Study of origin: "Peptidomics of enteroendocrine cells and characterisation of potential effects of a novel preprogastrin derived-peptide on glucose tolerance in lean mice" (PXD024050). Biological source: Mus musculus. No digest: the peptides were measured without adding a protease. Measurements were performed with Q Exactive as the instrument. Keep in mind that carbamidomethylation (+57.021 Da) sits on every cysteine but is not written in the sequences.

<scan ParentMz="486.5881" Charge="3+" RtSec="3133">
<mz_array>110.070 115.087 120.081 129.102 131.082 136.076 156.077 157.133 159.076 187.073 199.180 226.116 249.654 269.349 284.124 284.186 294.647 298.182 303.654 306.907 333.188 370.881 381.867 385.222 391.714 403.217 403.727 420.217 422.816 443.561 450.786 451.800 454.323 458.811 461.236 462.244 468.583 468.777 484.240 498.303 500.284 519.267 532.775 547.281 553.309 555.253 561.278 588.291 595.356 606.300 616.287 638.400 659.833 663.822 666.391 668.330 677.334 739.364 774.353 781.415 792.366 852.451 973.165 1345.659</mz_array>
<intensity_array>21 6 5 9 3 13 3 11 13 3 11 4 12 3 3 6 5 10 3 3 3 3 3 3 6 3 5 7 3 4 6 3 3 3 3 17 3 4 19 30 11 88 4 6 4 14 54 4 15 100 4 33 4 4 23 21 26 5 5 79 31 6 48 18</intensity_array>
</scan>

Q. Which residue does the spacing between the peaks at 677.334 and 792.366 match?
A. Gap 115.032: aspartate (D), residue mass 115.027.

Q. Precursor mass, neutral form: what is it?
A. The value is 1456.742 Da, the product of (m/z − 1.00728) and 3.

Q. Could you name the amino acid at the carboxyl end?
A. Tryptophan (W)

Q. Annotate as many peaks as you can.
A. 131.082 int AS-CO; 159.076 int AS; 187.073 int AD; 199.180 a(2); 249.654 b(4)²⁺; 284.124 int DPA; 294.647 y(5)-H2O²⁺; 298.182 b(5)²⁺; 303.654 y(5)²⁺; 461.236 b(9)-H2O²⁺; 462.244 y(3); 498.303 b(4); 519.267 y(4); 588.291 y(5)-H2O; 595.356 b(5); 606.300 y(5); 616.287 y(11)²⁺; 638.400 a(6); 663.822 y(12)-H2O²⁺; 666.391 b(6); 677.334 y(6); 774.353 y(7)-H2O; 781.415 b(7); 792.366 y(7); 852.451 b(8)

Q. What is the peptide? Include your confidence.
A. LLRDPADASGTRW (confidence 99%)

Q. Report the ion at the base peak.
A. For m/z 606.300, the assignment is y(5): the last 5 residues (SGTRW), charge 1+.

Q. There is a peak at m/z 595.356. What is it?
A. m/z 595.356 is due to b(5), that is, the first 5 residues (LLRDP), charge 1+.

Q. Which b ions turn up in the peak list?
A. b4, b5, b6, b7 and b8.

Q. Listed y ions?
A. y3, y4, y5, y6, y7 and y11.